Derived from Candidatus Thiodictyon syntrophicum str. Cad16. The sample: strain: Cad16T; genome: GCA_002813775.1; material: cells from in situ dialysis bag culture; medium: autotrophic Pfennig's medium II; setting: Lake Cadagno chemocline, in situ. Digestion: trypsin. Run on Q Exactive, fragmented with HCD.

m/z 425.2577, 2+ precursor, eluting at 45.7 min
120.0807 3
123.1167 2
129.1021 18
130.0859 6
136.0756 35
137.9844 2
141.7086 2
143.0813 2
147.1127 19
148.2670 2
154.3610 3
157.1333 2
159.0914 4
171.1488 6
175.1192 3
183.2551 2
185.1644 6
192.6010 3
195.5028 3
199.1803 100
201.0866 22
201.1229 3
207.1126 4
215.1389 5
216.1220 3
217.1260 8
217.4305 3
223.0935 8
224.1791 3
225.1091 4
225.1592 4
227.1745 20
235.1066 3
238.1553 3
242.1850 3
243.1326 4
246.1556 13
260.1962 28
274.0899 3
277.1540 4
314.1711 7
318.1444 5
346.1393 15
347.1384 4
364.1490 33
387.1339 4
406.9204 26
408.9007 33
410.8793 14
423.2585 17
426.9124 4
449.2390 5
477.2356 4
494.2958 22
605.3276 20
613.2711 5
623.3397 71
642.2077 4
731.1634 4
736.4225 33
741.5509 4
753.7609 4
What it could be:
#1 ILEAYLK: 0.65
#2 LIEAYLK: 0.35
The I/L forms fit the peaks equally well.
Observed mass: 848.501 Da
Assignments (top candidate): 147.1127 y1 +K | 260.1962 y2 +L | 423.2585 y3 +Y | 494.2958 y4 +A | 623.3397 y5 +E | 736.4225 y6 +L | 227.1745 b2 +IL | 129.1021 y1-H2O | 130.0859 y1-NH3 | 242.1850 y2-H2O | 605.3276 y5-H2O | 199.1803 a2 | 201.0866 EA internal | 207.1126 AY-CO internal | 215.1389 LE-CO internal | 235.1066 AY internal | 243.1326 LE internal | 277.1540 YL internal | 314.1711 LEA internal | 346.1393 EAY-H2O internal | 364.1490 EAY internal | 477.2356 LEAY internal | 136.0756 Imm-Y